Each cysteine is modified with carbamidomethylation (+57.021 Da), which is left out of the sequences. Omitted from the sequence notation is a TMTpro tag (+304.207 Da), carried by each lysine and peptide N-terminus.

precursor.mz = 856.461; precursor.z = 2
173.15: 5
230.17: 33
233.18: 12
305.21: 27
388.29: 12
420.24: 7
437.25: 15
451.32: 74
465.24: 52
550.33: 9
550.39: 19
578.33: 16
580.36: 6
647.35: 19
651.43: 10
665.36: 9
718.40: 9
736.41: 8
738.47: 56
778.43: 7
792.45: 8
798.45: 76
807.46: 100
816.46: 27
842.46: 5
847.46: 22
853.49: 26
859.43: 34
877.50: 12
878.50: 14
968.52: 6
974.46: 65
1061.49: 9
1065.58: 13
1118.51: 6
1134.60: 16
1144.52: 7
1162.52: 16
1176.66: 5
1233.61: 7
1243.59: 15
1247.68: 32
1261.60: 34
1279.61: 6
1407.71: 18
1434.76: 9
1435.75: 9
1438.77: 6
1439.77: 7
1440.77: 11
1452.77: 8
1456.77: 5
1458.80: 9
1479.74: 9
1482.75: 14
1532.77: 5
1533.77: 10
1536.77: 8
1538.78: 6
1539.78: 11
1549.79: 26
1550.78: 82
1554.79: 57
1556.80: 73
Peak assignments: y1 = 451.32; b6 = 974.46; y4 = 738.47; b1 = 465.24; b5 = 859.43; b9 = 1261.60; y9 = 1247.68; tag ion = 305.21; y5 = 853.49; p-H2O++ = 847.46; y2 = 550.39; b3 = 647.35; y8 = 1134.60; b2 = 578.33; b9-H2O = 1243.59; a1 = 437.25; y7 = 1065.58; y3 = 651.43; a2 = 550.33; b7 = 1061.49; b8-H2O = 1144.52; a9 = 1233.61; y6 = 968.52
Sequence: CLS[Dehydrated]PDDSTVK [good]
Modifications: dehydration on S3 | Formula: C61[13C]14H124N14[15N]4O24S | Cleavages seen: 9 of 9 | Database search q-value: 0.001 | Protein's organism: Homo sapiens | Observed mass: 1710.907 Da | Residues the ladder does not order: none

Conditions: Taxon: Homo sapiens. Sample details: run type: fraction series; extract: Fe-NTA phosphopeptide enrichment; fraction: 4. The proteins were cleaved with trypsin. Instrument = Orbitrap Ascend; fragmentation = HCD.